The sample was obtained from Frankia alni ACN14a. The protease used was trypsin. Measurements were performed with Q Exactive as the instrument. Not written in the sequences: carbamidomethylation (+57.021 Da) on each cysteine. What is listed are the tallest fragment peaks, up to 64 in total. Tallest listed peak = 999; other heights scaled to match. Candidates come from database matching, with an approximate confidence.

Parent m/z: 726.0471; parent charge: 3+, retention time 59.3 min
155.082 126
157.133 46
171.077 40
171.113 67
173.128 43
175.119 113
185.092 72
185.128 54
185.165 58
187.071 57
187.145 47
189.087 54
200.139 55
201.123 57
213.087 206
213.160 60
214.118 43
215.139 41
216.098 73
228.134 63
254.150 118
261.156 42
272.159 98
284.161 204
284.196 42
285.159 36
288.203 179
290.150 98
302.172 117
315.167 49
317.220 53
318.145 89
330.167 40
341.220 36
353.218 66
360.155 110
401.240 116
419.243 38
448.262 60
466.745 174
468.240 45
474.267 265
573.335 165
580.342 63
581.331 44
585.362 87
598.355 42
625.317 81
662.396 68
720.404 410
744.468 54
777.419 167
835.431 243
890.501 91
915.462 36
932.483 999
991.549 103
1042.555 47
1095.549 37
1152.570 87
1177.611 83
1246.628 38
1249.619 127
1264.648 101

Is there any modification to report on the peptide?
No modifications to list.

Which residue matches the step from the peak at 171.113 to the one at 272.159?
Observed 101.046, residue mass 101.048, matched to threonine (T).

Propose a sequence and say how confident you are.
GLTVNLLDTPGYPDFVGELR [confident]

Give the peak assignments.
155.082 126 PG internal
157.133 46 ?
171.077 40 ?
171.113 67 b2+
173.128 43 TV-CO internal
175.119 113 y1+
185.092 72 PD-CO internal
185.128 54 ?
185.165 58 ?
187.071 57 GE internal
187.145 47 LT-CO internal
189.087 54 ?
200.139 55 NL-CO internal
201.123 57 TV internal
213.087 206 PD internal
213.160 60 ?
214.118 43 VN internal
215.139 41 LT internal
216.098 73 ?
228.134 63 NL internal
254.150 118 b3-H2O+
261.156 42 ?
272.159 98 b3+
284.161 204 ?
284.196 42 ?
285.159 36 ?
288.203 179 y2+
290.150 98 ?
302.172 117 ?
315.167 49 TVN internal
317.220 53 ?
318.145 89 PGY internal
330.167 40 LDT internal
341.220 36 NLL internal
353.218 66 b4-H2O+
360.155 110 PDF internal
401.240 116 ?
419.243 38 ?
448.262 60 ?
466.745 174 y8++
468.240 45 ?
474.267 265 y4+
573.335 165 y5+
580.342 63 b6-H2O+
581.331 44 b6-NH3+
585.362 87 ?
598.355 42 b6+
625.317 81 y11++
662.396 68 ?
720.404 410 y6+
744.468 54 ?
777.419 167 ?
835.431 243 y7+
890.501 91 ?
915.462 36 y8-NH3+
932.483 999 y8+
991.549 103 ?
1042.555 47 ?
1095.549 37 y9+
1152.570 87 y10+
1177.611 83 ?
1246.628 38 ?
1249.619 127 y11+
1264.648 101 ?

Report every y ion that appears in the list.
y1, y2, y4, y5, y6, y7, y8, y9, y10 and y11.

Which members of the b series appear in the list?
b2, b3 and b6.

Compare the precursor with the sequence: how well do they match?
Referenced to the computed m/z of 726.0477, the error is -0.8 ppm.

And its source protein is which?
Elongation factor G (FRAAL2131, Q0RNV6), residues 61 to 80.